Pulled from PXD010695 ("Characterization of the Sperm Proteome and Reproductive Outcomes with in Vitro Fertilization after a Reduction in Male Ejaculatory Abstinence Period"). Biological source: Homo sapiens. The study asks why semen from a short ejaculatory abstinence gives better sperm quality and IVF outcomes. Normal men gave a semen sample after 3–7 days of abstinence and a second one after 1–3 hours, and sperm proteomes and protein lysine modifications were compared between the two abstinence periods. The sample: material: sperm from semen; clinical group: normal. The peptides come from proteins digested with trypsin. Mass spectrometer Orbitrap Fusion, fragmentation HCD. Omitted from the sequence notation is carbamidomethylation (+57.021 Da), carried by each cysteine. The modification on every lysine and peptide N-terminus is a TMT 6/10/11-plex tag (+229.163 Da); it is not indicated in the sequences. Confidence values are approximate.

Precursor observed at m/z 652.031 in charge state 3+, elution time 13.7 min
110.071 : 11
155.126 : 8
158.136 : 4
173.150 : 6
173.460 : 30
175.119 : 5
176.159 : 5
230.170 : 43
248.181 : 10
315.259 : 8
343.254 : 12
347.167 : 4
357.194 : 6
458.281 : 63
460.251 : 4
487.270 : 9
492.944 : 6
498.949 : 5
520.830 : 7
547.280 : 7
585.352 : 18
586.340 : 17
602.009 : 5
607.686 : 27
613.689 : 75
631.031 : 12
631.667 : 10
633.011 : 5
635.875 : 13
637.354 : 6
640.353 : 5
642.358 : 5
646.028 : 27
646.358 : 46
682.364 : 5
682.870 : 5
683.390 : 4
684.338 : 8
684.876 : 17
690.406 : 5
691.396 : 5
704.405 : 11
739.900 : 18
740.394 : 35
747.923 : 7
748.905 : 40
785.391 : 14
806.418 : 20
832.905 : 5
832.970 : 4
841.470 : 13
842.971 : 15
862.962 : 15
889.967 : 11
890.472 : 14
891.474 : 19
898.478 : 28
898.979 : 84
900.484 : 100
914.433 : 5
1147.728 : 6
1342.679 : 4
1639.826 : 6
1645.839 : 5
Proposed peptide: IDQPKETHSIGRD
Reliability: 0.99
Next best: none in contention
Matched intensity: 44%; Measured neutral mass: 1953.071 Da
Fragment matches: b2 at 458.281; prec-NH3^3+ at 646.358; whole tag at 230.170; y11^2+ at 748.905; y11-NH3^2+ at 740.394; prec-H2O^3+ at 646.028; y12^2+ at 806.418; b6^2+ at 585.352; y11-H2O^2+ at 739.900; y10^2+ at 684.876; b3 at 586.340; y7 at 785.391; b7^2+ at 635.875; b1 at 343.254; imm H at 110.071; b8^2+ at 704.405; a1 at 315.259; y6 at 684.338; b9^2+ at 747.923; y5 at 547.280; b5^2+ at 520.830; y8 at 914.433; b11^2+ at 832.970; y4 at 460.251; y3 at 347.167; b4 at 683.390